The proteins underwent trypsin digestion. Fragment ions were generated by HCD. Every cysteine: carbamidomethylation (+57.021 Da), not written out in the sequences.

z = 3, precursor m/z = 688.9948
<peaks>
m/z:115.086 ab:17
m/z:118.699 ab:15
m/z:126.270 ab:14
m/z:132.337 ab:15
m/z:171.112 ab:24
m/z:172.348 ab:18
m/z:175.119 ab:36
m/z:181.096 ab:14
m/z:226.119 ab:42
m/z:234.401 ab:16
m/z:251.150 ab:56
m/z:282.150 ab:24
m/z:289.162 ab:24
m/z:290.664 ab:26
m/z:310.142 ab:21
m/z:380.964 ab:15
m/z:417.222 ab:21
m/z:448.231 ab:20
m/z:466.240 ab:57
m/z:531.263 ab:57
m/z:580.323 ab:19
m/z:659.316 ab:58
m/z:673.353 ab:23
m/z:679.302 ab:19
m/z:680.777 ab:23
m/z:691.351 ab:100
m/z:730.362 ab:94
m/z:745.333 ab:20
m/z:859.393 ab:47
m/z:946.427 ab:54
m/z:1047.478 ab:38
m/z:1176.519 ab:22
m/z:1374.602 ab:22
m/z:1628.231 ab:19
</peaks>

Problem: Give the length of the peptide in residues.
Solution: Residue count: 18.

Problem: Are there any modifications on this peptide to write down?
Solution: None to report.

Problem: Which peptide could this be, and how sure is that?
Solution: LHTNPQPTETSEAQNQNR
P(correct): 0.99

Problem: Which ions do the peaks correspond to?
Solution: 175.119 -> y1 | 226.119 -> int(PQ) | 251.150 -> b2 | 282.150 -> b5²⁺ | 289.162 -> y2 | 417.222 -> y3 | 448.231 -> b4-H2O | 466.240 -> b4 | 531.263 -> y4 | 659.316 -> y5 | 679.302 -> y12-NH3²⁺ | 691.351 -> b6 | 730.362 -> y6 | 859.393 -> y7 | 946.427 -> y8 | 1047.478 -> y9 | 1176.519 -> y10

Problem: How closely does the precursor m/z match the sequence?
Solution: The error is +0.2 ppm relative to the theoretical m/z of 688.9946.

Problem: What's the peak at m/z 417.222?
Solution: Identity of m/z 417.222: y3 - the last 3 residues (QNR), charge 1+.

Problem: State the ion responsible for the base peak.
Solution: m/z 691.351 is assigned as b6, that is, the first 6 residues (LHTNPQ), charge 1+.

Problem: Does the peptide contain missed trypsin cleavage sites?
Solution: Count: 0.